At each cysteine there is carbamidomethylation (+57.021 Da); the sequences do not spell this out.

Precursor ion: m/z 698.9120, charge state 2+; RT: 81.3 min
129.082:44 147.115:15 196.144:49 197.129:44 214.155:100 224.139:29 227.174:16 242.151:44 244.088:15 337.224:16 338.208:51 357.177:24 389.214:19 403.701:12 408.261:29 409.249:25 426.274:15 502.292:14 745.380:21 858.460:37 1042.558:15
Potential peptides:
1. QILALLQDLNQK (confident, 99%)
Mods: none; Elemental formula: C62H109N17O19; Calculated monoisotopic mass: 1395.8086 Da; Bond coverage: 7 of 11; Source protein: Methionine import ATP-binding protein MetN (metN, Q97T09); Organism: Streptococcus pneumoniae; Measured neutral mass: 1395.809 Da
Assignments: a_2 at 214.155; b_3-NH3 at 338.208; b_2 at 242.151; y_7 at 858.460; b_4-H2O at 408.261; b_2-H2O at 224.139; b_4-NH3 at 409.249; internal-LQD at 357.177; y_6 at 745.380; y_3 at 389.214; b_3-H2O at 337.224; internal-IL at 227.174; b_4 at 426.274; y_1 at 147.115; y_4 at 502.292

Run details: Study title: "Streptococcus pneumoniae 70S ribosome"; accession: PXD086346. The sample was prepared from Streptococcus pneumoniae TIGR4. Recorded for this sample: strain: TIGR4; material: purified 70S ribosome; genotype: wild type; extract: in-gel trypsin digest, three gel slices. Protease: trypsin. MS instrument: Q Exactive HF.